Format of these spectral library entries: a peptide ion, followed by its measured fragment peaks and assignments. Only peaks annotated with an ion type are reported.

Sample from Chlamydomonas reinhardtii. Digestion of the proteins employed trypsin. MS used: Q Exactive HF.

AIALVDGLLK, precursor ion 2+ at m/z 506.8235
130.086	37	y1-NH3
147.113	60	y1
157.133	245	a2
185.129	177	b2
545.331	217	y5
644.396	332	y6
757.479	398	y7
828.516	999	y8
How sure: 99%

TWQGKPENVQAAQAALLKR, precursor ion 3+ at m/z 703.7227
101.071	28	immonium Q
143.081	16	AA internal
175.119	104	y1
260.139	199	a2
288.134	175	b2
341.145	65	PEN internal
440.209	92	PENV internal
600.414	259	y5
671.454	381	y6
754.931	327	y14^2+
799.511	878	y7
870.546	801	y8
941.583	982	y9
1069.648	785	y10
1508.864	535	y14
1804.004	999	y17-H2O
How sure: 99%

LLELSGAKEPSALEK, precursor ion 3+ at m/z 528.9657
129.102	145	y1-H2O
147.113	66	y1
199.180	331	a2
227.175	127	b2
258.145	103	y2-H2O
276.156	75	y2
356.219	38	b3
389.240	46	y3
515.274	81	y10^2+
626.348	95	y6-H2O
644.359	674	y6
755.397	313	y7-H2O
773.401	230	y7
901.491	274	y8
1116.587	999	y11
1229.665	322	y12
1358.717	336	y13
1471.782	355	y14
How sure: 99%